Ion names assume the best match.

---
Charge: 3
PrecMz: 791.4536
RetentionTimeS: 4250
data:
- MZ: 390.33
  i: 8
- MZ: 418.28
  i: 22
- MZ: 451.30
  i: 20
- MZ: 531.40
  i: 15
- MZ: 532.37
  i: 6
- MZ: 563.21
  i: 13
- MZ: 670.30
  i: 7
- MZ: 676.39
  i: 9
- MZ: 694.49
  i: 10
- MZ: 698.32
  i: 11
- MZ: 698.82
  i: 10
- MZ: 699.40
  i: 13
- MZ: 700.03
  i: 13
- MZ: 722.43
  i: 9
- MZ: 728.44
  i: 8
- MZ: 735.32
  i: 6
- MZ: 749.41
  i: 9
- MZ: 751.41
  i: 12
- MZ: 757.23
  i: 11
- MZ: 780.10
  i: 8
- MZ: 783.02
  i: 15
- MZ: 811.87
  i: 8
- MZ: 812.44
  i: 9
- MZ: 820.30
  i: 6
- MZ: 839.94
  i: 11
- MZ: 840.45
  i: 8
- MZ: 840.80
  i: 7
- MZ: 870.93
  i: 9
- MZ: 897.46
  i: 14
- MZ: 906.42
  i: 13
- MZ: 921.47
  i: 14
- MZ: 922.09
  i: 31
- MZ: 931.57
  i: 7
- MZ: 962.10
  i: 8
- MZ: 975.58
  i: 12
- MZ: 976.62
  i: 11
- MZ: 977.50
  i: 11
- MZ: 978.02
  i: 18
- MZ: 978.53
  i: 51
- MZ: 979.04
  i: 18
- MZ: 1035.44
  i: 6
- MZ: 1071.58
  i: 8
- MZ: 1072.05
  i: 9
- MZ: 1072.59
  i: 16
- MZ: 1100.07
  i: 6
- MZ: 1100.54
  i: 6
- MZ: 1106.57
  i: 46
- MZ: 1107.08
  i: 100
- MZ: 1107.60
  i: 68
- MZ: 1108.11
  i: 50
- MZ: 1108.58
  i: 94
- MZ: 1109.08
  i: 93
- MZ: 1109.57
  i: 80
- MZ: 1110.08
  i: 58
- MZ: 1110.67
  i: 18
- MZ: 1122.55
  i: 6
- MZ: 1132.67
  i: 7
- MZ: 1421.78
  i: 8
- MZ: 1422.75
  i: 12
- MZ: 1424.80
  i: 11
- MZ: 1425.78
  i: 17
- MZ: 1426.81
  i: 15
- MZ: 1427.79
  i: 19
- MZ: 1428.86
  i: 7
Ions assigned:
  390.33 a1
  418.28 b1
  451.30 y1
  531.40 b2
  532.37 b2 isotope
  676.39 b3-H2O
  694.49 b3
  698.32 y9^2
  699.40 b9^2
  749.41 y4
  751.41 b4
  812.44 b11^2
  839.94 y12^2
  921.47 y13^2
  975.58 y6
  978.53 y14^2
  1122.55 b7-H2O
Match: [+304.2071]-IIYGPEYTRPENLAK[+304.2071]
Chance of being right: 90%
Molecular formula: C97[13C]14H176N22[15N]4O30 | Calculated mass: 2371.3397 Da | Precursor mass error: -0.3 ppm | Matched intensity: 19% | Bonds covered: 8 of 14 | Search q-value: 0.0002 | From protein: Serine/threonine protein phosphatase (KY5_6116, A0A291QI31) | Order not fixed by the main ion series: P5-E6, Y7-R9, P10-E11, N12-A14

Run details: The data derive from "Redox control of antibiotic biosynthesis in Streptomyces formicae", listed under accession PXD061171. Organism(s): Streptomyces formicae. Cleavage enzyme: trypsin. MS/MS on Orbitrap Eclipse, fragmentation by CID. Fragment m/z values are accurate only to about 0.5.